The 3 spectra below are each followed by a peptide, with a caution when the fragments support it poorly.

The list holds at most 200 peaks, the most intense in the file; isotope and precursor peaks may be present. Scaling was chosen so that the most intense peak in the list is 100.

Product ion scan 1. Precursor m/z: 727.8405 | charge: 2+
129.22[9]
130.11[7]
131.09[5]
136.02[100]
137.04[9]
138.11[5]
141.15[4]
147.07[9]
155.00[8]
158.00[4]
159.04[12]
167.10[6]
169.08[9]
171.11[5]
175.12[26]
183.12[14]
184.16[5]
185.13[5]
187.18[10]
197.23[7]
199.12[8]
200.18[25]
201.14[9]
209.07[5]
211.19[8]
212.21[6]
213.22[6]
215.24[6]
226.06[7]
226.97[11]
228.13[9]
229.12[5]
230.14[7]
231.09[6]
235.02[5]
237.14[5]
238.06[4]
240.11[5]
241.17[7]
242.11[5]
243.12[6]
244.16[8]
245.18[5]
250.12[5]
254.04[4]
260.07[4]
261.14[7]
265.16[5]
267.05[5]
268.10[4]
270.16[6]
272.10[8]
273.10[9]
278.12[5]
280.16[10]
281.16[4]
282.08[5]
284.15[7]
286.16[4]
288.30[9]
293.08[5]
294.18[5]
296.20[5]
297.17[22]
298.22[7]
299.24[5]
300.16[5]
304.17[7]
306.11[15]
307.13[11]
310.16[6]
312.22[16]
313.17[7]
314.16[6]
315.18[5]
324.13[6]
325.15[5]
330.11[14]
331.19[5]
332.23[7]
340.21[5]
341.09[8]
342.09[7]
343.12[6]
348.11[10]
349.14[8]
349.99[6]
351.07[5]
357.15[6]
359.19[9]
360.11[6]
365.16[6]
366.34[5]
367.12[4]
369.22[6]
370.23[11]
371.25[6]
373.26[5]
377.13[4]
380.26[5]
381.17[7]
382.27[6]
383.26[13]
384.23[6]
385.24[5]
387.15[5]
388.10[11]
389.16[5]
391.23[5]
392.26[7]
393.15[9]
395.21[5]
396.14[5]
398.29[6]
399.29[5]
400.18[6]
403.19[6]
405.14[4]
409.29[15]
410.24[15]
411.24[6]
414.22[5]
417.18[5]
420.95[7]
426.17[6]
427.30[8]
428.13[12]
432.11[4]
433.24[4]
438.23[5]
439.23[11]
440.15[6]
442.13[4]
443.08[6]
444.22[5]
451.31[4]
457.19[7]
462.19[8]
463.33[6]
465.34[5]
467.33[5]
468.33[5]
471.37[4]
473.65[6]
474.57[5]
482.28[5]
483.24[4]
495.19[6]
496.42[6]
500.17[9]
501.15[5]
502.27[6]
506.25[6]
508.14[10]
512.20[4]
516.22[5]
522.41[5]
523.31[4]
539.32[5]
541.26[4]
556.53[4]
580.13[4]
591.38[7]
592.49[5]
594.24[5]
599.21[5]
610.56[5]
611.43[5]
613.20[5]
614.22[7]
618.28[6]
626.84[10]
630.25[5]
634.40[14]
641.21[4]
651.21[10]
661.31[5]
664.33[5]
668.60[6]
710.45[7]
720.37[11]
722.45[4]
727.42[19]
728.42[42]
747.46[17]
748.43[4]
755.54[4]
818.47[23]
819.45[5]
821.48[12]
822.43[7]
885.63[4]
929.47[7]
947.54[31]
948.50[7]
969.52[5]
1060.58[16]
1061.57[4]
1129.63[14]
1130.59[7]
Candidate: NLS(ph)LEAIQLCDR (prob. 99%)
Intensity explained: 18%
Interpreted peaks:
175.12 → y1
393.15 → y3
506.25 → y4
634.40 → y5
747.46 → y6
818.47 → y7
947.54 → y8
1060.58 → y9
395.21 → b3
508.14 → b4
821.48 → b7
929.47 → y8-H2O
1129.63 → y10-H3PO4
211.19 → b2-NH3
297.17 → b3-H3PO4
539.32 → b5-H3PO4
200.18 → a2
748.43 → y6 M+1
819.45 → y7 M+1
822.43 → b7 M+1
948.50 → y8 M+1
1061.57 → y9 M+1
1130.59 → y10-H3PO4 M+1

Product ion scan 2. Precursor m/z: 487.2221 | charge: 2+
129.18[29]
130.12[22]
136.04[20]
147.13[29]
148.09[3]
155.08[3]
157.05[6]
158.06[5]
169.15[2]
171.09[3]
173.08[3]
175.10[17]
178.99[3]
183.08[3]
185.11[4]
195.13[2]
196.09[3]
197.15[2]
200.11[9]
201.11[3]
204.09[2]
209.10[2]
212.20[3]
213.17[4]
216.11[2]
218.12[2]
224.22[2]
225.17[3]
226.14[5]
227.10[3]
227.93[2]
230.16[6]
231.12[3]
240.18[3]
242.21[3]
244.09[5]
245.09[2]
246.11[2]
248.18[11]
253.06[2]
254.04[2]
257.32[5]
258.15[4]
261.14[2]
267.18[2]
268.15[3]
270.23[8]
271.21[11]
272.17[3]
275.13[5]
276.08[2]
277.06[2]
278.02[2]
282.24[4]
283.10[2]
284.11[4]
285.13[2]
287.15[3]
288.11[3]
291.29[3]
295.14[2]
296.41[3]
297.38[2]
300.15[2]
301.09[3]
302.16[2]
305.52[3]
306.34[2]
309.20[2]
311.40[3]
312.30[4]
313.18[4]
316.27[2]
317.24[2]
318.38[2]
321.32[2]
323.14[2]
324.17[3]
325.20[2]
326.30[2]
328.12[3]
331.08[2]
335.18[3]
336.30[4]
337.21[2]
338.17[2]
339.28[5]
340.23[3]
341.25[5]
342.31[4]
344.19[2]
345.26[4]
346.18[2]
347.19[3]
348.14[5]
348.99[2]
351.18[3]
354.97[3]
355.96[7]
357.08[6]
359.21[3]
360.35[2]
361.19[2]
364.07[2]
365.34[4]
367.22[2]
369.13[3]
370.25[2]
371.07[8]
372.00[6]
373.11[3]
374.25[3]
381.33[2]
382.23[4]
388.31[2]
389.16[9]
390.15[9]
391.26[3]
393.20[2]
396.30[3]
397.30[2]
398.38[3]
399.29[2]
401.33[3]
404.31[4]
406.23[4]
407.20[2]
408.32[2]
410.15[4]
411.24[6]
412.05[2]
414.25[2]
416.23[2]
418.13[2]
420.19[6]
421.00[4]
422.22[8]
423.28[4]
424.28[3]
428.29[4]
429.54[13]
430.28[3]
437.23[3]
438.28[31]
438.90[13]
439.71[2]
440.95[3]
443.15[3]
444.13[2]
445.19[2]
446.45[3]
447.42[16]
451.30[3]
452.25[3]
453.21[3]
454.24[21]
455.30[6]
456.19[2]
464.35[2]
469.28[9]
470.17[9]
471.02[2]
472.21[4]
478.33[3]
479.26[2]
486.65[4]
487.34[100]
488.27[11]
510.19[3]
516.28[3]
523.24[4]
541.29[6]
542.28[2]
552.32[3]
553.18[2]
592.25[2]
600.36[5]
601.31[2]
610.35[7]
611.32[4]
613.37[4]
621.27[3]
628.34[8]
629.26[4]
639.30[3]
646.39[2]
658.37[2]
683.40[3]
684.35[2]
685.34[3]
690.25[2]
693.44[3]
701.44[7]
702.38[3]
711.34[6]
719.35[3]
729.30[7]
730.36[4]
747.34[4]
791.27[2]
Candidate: RLS(ph)DSSTK (prob. 45%) / RLSDS(ph)STK (prob. 45%) / RLSDSS(ph)TK (prob. 10%)
Same sequence; the site is what is uncertain.
Interpreted peaks for the first candidate:
147.13 → y1
248.18 → y2
335.18 → y3
422.22 → y4
270.23 → b2
437.23 → b3
552.32 → b4
639.30 → b5
719.35 → y7-H3PO4
339.28 → b3-H3PO4
420.19 → b3-NH3
454.24 → b4-H3PO4
541.29 → b5-H3PO4
271.21 → b5-H3PO4++
628.34 → b6-H3PO4
129.18 → a1
242.21 → a2
438.28 → p-H3PO4++
478.33 → p-H2O++
455.30 → b4-H3PO4 M+1
542.28 → b5-H3PO4 M+1
629.26 → b6-H3PO4 M+1

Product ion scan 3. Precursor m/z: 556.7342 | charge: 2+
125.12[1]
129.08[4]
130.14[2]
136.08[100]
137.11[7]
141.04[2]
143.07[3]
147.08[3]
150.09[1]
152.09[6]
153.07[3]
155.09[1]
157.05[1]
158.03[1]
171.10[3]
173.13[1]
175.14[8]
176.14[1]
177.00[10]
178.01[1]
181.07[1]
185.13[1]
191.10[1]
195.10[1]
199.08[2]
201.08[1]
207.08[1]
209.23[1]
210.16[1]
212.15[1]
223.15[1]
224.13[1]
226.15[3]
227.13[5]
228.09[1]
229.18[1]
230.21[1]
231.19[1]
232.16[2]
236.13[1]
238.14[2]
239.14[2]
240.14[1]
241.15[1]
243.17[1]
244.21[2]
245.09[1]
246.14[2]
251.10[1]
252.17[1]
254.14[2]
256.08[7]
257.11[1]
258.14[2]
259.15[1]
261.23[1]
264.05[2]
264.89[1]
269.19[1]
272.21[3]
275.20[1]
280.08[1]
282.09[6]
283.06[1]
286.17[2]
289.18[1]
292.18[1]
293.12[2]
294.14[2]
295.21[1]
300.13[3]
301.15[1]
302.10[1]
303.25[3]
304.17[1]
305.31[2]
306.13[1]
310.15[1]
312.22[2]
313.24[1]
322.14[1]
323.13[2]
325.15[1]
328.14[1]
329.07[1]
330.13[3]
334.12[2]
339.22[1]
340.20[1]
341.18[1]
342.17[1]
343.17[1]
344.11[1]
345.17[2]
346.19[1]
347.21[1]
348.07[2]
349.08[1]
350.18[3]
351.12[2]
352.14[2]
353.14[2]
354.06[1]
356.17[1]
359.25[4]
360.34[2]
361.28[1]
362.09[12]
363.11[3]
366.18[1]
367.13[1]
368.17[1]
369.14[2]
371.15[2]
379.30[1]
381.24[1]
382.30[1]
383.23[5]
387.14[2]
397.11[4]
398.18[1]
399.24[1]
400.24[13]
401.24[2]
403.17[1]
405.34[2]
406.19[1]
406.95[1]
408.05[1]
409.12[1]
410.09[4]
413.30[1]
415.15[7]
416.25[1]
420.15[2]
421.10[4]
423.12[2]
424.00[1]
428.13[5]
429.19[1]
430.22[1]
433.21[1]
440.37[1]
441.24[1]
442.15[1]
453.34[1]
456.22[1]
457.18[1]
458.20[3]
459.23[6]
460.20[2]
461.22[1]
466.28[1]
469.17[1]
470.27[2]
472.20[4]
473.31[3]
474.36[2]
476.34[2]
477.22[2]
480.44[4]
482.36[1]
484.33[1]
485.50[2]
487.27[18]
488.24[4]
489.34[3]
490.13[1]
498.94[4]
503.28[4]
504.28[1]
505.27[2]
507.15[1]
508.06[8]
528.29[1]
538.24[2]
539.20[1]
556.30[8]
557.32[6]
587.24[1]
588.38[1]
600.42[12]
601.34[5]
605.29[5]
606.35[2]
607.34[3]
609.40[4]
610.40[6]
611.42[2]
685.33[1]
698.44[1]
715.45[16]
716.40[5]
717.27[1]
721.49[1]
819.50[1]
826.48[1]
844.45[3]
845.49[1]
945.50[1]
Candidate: S(ph)TEDLSPQR (prob. 70%) / ST(ph)EDLSPQR (prob. 25%)
Same sequence; the site is what is uncertain.
Interpreted peaks for the first candidate:
175.14 → y1
303.25 → y2
400.24 → y3
487.27 → y4
600.42 → y5
715.45 → y6
844.45 → y7
383.23 → y3-NH3
470.27 → y4-NH3
171.10 → b2-H3PO4
300.13 → b3-H3PO4
415.15 → b4-H3PO4
401.24 → y3 M+1
416.25 → b4-H3PO4 M+1
488.24 → y4 M+1
601.34 → y5 M+1
716.40 → y6 M+1
845.49 → y7 M+1

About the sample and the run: Material from Mus musculus was analysed. Measurements were performed with Orbitrap Fusion Lumos as the instrument. MS2 resolution: low (0.5 m/z tolerance).